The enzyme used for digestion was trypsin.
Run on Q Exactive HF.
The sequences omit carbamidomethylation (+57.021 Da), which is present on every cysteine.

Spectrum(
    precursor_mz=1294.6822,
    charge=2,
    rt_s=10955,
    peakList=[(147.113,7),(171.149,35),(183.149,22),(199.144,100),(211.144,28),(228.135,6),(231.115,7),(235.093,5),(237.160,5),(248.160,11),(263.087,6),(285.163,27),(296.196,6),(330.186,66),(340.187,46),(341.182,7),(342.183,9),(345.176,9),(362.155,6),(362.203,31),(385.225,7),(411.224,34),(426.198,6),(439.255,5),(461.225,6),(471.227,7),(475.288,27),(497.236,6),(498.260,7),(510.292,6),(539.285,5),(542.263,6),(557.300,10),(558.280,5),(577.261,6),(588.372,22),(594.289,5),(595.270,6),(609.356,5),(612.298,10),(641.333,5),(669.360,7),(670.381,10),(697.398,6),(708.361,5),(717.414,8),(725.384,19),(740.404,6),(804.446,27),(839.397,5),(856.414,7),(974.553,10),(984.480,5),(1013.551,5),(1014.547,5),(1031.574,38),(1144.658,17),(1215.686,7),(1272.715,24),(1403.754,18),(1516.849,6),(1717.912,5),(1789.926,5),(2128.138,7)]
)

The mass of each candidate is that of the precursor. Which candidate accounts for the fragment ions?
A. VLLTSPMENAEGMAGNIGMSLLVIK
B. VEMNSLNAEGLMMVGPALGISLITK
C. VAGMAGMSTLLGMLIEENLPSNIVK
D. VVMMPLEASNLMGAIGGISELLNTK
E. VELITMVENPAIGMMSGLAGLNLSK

The answer is VVMMPLEASNLMGAIGGISELLNTK, option D. Ion types: b and y; matched: 4 for A, 3 for B, 3 for C, 20 for D and 1 for E.

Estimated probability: 99%
Identified fragments:
y1+	147.11
a2+	171.15
internal PL-CO	183.15
b2+	199.14
internal PL	211.14
internal NL	228.14
internal VM	231.12
internal MM-CO	235.09
y2+	248.16
internal MM	263.09
b3+	330.19
internal PLE	340.19
internal MPL	342.18
y3-NH3+	345.18
internal VMM	362.16
y3+	362.20
internal PLEA	411.22
b4+	461.23
internal MPLE	471.23
y4+	475.29
internal PLEAS	498.26
b5+	558.28
y5+	588.37
internal PLEASN	612.30
y6+	717.41
y7+	804.45
y9+	974.55
y10-NH3+	1014.55
y10+	1031.57
y11+	1144.66
y12+	1215.69
y13+	1272.72
y14+	1403.75
y15+	1516.85
y17+	1717.91
y21+	2128.14